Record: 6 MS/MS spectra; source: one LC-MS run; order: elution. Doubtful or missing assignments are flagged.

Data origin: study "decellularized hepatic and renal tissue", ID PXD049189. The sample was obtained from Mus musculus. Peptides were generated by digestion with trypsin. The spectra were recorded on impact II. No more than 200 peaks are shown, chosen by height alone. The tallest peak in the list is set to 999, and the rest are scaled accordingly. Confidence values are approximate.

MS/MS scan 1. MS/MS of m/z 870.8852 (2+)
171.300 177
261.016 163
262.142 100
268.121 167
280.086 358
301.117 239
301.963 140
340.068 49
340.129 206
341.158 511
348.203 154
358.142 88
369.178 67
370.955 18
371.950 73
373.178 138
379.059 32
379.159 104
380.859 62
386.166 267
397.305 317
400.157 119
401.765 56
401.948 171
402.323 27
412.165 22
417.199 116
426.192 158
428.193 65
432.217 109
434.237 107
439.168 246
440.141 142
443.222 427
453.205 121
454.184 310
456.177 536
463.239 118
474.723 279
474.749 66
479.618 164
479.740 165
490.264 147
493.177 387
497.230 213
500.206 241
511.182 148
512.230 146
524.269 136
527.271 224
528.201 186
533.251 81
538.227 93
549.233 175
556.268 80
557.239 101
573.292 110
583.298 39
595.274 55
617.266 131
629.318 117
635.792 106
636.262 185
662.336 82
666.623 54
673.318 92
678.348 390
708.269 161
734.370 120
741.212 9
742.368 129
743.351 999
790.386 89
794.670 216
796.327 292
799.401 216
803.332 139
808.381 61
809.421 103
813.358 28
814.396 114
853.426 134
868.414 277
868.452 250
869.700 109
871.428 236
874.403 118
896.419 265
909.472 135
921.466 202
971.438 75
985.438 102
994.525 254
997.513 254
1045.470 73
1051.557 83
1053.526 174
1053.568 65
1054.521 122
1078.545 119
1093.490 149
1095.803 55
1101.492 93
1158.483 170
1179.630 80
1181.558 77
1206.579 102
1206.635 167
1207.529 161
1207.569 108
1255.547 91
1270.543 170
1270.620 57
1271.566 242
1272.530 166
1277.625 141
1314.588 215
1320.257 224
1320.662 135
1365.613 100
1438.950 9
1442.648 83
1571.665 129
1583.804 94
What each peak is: 573.292 y5; 743.351 y7 +P(+15.99)G; 814.396 y8 +A; 985.438 y10 +NG; 1270.543 y13 +P(+15.99)GD; 635.792 y13²⁺; 301.117 b3 +GEN; 358.142 b4 +G; 556.268 y5-NH3; 921.466 y10-CH4SO; 1365.613 y14-H2O; 340.129 b4-H2O; 453.205 b5-H2O
Peptide call: GENGLP(+15.99)GDNGAP(+15.99)GPM(+15.99)GPR (0.15) or GENGLP(+15.99)GDNGAP(+15.99)GP(+15.99)MGPR (0.10) or GENGLP(+15.99)GDNGAP(+15.99)GPMGP(+15.99)R (0.10)
The doubt is over which residue is modified.
Neutral mass: 1739.756 Da

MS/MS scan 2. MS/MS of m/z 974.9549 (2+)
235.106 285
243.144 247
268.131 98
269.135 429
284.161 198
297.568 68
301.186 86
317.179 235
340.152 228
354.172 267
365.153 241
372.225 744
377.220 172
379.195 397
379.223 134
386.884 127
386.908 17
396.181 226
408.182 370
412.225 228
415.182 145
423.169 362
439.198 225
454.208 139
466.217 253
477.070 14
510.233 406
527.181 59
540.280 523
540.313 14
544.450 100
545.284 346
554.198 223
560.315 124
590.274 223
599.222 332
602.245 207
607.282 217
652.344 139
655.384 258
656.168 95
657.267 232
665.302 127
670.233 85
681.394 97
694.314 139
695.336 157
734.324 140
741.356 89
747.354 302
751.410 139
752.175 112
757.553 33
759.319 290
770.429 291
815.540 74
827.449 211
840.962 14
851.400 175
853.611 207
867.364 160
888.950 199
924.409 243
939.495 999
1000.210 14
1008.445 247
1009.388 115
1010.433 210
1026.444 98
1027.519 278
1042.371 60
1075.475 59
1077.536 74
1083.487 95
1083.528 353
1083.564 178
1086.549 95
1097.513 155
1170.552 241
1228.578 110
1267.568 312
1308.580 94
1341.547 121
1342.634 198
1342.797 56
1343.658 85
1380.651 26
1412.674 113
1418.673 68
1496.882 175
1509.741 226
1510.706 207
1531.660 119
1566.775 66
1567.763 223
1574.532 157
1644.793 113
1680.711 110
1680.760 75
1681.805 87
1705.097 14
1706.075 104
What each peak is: 301.186 y3 +GPK; 372.225 y4 +A; 655.384 y7 +P(+15.99)GI; 939.495 y10 +P(+15.99)GN; 1083.528 y12 +GS; 1170.552 y13 +S; 1412.674 y16 +AGN; 1509.741 y17 +P; 1566.775 y18 +G; 888.950 y20²⁺ +PP(+15.99); 665.302 b8; 1010.433 b12; 284.161 y3-NH3; 1267.568 y14-NH3; 365.153 b4-H2O; 268.131 internal-GPP(+15.99); 510.233 internal-P(+15.99)GPAGN
Peptide call: DGPP(+15.99)GPAGNSGSP(+15.99)GNP(+15.99)GIAGPK (0.35)
Neutral mass: 1947.895 Da

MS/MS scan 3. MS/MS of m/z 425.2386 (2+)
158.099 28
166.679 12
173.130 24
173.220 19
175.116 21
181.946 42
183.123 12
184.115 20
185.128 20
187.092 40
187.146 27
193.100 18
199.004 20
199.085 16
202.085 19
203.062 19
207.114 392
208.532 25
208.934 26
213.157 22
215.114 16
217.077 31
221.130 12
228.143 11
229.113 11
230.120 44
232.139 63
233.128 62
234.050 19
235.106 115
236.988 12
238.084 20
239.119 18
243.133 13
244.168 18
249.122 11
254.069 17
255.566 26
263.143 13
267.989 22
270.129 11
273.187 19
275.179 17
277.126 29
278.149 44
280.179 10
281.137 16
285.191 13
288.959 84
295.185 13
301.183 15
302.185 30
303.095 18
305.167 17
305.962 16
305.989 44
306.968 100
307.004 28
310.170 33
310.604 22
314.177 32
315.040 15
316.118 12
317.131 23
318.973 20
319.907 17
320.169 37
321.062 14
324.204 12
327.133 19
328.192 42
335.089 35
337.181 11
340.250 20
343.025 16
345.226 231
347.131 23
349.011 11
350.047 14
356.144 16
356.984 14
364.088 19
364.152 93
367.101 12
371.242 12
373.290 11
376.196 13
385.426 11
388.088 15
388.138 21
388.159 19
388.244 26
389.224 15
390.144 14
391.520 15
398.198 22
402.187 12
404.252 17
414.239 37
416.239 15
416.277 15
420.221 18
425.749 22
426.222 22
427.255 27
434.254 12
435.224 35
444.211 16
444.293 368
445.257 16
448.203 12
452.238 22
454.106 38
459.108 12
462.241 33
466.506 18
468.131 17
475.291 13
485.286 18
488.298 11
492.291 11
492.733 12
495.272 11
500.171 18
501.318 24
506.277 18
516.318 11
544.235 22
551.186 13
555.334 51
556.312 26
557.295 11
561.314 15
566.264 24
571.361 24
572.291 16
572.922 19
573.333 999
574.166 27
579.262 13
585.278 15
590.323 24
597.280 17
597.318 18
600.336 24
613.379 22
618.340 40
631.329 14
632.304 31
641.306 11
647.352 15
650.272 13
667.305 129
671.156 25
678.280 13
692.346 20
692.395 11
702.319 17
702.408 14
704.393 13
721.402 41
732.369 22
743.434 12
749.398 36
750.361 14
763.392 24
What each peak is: no ion series assigned
Peptide call: no reliable match
Neutral mass: 848.463 Da

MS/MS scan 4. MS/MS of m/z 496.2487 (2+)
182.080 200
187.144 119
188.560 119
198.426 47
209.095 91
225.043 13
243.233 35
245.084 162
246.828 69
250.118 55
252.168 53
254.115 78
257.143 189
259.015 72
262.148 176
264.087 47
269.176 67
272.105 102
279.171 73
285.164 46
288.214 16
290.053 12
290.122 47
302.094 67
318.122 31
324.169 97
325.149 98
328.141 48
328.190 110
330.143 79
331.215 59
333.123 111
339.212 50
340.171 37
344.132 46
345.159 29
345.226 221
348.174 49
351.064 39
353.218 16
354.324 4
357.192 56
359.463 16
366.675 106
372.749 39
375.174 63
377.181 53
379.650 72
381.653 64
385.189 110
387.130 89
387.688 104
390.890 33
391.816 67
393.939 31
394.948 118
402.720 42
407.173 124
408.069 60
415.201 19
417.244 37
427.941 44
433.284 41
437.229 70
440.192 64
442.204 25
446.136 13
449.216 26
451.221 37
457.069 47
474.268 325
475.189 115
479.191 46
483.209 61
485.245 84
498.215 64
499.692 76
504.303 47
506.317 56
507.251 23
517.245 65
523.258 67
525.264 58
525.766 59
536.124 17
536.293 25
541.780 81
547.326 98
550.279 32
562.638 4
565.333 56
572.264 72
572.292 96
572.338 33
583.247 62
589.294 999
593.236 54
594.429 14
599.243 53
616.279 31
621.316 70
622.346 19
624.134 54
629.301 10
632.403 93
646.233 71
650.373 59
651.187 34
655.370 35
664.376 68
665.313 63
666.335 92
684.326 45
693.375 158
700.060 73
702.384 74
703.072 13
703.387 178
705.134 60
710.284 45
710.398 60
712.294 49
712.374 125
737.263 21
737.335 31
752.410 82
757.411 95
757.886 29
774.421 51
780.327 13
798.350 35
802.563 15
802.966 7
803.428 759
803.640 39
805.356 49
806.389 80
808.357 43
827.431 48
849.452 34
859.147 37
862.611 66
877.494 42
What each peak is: 345.226 y3 +GIR; 474.268 y4 +E; 589.294 y5 +D; 702.384 y6 +L; 803.428 y7 +T; 290.122 b3 +GMT; 572.264 y5-NH3; 272.105 b3-H2O; 385.189 b4-H2O
Peptide call: GMTLDEGIR (0.99)
Neutral mass: 990.483 Da
Residues whose order the peaks leave open: G1-M2, G7-R9

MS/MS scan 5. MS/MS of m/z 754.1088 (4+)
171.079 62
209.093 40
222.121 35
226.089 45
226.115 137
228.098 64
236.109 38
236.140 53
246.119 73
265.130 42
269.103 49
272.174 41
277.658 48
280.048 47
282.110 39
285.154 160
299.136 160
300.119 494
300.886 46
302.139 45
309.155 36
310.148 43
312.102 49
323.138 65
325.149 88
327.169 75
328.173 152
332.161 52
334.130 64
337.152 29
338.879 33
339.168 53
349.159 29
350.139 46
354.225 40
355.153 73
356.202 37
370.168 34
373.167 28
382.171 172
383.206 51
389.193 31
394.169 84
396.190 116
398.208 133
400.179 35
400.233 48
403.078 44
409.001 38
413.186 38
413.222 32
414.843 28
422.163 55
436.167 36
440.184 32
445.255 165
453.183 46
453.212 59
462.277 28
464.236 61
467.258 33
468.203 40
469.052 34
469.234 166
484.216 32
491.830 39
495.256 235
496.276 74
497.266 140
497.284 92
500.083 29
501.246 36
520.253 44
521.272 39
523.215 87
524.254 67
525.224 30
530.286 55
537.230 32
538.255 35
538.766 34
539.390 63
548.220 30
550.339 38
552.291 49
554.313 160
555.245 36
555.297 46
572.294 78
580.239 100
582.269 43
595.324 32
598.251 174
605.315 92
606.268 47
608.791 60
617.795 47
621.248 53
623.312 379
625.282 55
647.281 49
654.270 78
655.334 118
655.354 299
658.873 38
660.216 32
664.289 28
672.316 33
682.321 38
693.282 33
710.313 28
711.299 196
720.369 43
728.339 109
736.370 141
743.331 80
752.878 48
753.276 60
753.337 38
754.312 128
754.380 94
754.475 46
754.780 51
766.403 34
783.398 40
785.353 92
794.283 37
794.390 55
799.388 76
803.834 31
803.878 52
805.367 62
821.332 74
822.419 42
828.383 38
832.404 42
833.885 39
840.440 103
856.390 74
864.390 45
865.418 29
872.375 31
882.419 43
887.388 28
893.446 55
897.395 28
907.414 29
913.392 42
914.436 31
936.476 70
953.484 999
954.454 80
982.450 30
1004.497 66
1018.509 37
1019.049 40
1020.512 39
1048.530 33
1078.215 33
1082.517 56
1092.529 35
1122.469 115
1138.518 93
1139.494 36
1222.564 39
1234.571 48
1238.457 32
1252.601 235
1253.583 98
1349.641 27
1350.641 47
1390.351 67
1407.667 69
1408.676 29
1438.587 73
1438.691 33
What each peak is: 272.174 y2 +PR; 400.233 y4 +AG; 497.284 y5 +P; 554.313 y6 +G; 277.658 y6²⁺; 655.354 y7 +T; 328.173 y7²⁺; 783.398 y8 +Q; 840.440 y9 +G; 953.484 y10 +P(+15.99); 1082.517 y11 +E; 1252.601 y13 +P(+15.99)G; 803.878 y17²⁺; 832.404 y18²⁺ +G; 325.149 b4; 396.190 b5 +A; 495.256 b6 +V; 623.312 b8 +GA; 736.370 b9 +P(+15.99); 1018.509 b12 +GPQ; 1222.564 b14 +GF; 1350.641 b15 +Q; 1407.667 b16 +G; 383.206 y4-NH3; 822.419 y9-H2O; 1234.571 y13-H2O; 617.795 y13-H2O²⁺; 682.321 y14-H2O²⁺; 605.315 b8-H2O; 595.324 a8; 282.110 internal-GEP(+15.99)-H2O; 285.154 internal-GAVG; 299.136 internal-P(+15.99)GQ; 300.119 internal-GEP(+15.99); 327.169 internal-TGPA; 339.168 internal-PP(+15.99)GA; 453.212 internal-P(+15.99)GPQG; 598.251 internal-P(+15.99)GEP(+15.99)GQ; 1408.676 b16+i
Peptide call: GPP(+15.99)GAVGAP(+15.99)GPQGFQGPAGEP(+15.99)GEP(+15.99)GQTGPAGPR (0.55) or GP(+15.99)PGAVGAP(+15.99)GPQGFQGPAGEP(+15.99)GEP(+15.99)GQTGPAGPR (0.10) or GPP(+15.99)GAVGAPGP(+15.99)QGFQGPAGEP(+15.99)GEP(+15.99)GQTGPAGPR (0.05)
The doubt is over which residue is modified.
Neutral mass: 3012.406 Da

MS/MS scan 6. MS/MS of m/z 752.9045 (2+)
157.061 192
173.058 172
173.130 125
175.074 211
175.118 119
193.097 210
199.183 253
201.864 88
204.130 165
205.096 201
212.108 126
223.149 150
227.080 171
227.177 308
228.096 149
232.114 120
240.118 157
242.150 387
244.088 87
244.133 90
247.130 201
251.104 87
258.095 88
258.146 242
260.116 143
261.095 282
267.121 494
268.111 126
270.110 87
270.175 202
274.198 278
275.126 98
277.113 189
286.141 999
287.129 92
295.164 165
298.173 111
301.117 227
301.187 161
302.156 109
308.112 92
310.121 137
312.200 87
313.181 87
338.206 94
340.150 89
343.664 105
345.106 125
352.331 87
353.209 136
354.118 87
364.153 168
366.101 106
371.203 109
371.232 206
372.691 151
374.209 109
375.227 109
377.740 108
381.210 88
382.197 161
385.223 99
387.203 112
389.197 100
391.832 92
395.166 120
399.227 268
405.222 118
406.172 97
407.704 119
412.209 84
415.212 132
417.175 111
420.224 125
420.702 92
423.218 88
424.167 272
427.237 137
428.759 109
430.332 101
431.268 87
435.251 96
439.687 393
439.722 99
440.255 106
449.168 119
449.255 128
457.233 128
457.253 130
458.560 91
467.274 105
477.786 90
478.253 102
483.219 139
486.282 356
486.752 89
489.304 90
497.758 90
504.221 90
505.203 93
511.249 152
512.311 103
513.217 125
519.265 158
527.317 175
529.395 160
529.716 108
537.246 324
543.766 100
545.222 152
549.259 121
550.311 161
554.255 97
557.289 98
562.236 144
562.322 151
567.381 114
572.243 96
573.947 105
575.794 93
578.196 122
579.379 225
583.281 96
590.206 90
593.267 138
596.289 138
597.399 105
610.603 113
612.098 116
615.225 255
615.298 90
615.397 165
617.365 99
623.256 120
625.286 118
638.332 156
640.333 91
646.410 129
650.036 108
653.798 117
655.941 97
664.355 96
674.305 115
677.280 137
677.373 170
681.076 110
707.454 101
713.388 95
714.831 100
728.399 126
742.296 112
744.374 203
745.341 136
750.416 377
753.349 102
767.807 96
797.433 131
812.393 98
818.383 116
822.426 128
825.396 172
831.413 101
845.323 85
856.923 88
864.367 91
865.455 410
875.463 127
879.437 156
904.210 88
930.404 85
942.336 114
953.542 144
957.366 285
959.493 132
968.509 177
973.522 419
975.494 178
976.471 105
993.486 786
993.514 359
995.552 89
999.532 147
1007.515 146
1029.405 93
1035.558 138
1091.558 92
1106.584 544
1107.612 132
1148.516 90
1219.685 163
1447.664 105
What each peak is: 175.118 y1 +R; 750.416 y6; 865.455 y7 +D; 993.486 y8 +Q; 1106.584 y9 +I; 1219.685 y10 +L; 173.058 b2 +GD; 286.141 b3 +I; 399.227 b4 +L; 512.311 b5 +I; 385.223 y3-H2O; 975.494 y8-H2O; 976.471 y8-NH3; 381.210 b4-H2O; 258.146 a3; 371.232 a4; 364.153 internal-SFE
Peptide call: GDILIQDLSFEVR (0.99)
Neutral mass: 1503.794 Da
Residues whose order the peaks leave open: G1-D2, L8-V12